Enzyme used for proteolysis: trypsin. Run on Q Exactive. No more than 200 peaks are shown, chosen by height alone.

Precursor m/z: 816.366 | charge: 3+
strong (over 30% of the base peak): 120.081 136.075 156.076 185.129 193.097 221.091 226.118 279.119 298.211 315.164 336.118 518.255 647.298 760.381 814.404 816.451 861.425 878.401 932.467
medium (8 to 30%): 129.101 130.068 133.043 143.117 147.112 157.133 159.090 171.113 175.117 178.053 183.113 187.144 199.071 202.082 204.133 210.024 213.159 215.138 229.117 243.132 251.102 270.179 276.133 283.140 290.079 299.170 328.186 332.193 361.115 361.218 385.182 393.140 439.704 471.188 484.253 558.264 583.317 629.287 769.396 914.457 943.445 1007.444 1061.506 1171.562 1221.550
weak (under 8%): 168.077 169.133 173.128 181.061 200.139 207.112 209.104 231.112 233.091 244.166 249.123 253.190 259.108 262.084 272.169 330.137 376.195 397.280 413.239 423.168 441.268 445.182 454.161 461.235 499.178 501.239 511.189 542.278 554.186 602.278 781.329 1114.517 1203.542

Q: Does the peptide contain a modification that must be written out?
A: Yes. Modification entry: carbamidomethylation on C12.

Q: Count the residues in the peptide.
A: Number of residues: 22.

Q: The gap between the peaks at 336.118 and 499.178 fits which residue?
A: Observed 163.060, residue mass 163.063, matched to tyrosine (Y).

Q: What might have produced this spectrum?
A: {"GYDYGPQFQGIC(cam)EATLEGEQGK": 0.99}

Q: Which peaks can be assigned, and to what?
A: 518.255 y5, 647.298 y6, 136.075 imm. Y, 861.425 y8, 336.118 b3, 193.097 a2, 932.467 y9, 760.381 y7, 226.118 int PQ, 221.091 b2, 315.164 y3-NH3, 120.081 imm. F, 290.079 int C(cam)E, 332.193 y3, 204.133 y2, 629.287 y6-H2O, 129.101 y1-H2O, 1061.506 y10, 143.117 int GI-CO, 171.113 int GI, 187.144 int TL-CO, 361.115 int C(cam)EA, 283.140 int GPQ, 133.043 imm. C(cam), 243.132 int LE, 914.457 y9-H2O, 215.138 int TL, 299.170 int QGI, 147.112 y1, 276.133 int QF, 558.264 int PQFQG, 471.188 a4, 262.084 int C(cam)E-CO, 461.235 y4, 499.178 b4

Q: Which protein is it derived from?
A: Fatty acid synthase (Fasn, P19096), residues 999 to 1020.